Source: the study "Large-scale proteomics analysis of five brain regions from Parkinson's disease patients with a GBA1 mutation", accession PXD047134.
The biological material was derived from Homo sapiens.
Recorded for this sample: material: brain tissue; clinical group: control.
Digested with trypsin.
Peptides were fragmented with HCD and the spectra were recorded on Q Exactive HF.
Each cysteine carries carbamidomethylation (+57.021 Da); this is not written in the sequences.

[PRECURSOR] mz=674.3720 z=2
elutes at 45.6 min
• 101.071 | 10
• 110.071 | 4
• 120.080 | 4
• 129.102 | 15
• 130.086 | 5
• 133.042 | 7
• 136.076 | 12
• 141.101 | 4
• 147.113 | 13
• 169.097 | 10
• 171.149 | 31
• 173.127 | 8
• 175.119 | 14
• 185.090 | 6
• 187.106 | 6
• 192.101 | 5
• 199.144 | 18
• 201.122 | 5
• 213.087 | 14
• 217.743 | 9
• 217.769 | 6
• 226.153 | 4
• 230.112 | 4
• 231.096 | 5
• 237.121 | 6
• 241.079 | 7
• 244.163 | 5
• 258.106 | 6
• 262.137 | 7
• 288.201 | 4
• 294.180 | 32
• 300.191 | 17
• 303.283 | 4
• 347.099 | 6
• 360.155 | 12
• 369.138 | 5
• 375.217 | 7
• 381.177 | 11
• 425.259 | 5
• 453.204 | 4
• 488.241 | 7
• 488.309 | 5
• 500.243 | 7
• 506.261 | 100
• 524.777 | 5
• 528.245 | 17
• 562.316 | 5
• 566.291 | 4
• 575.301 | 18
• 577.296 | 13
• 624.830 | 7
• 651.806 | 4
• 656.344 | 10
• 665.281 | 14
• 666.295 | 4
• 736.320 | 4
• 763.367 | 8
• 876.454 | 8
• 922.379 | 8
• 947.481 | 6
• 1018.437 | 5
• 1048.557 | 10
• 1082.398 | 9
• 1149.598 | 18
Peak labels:
  147.113 y1 +K
  876.454 y7
  1048.557 y9 +TA
  524.777 y9++
  1149.598 y10 +T
  575.301 y10++
  624.830 y11++ +V
  199.144 b2 +VV
  300.191 b3 +T
  129.102 y1-H2O
  130.086 y1-NH3
  566.291 y10-H2O++
  171.149 a2
Best match: VVTTAIKEETEK (confidence 90%)
Mods: none | Chemical formula: C58H102N14O22 | Calculated monoisotopic mass: 1346.7293 Da | Mass error: +0.1 ppm | Intensity explained: 26% | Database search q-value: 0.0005 | Source protein: Dystonin (DST, Q03001) | Residues: 3754-3765 | Organism: Homo sapiens | Neutral mass: 1346.729 Da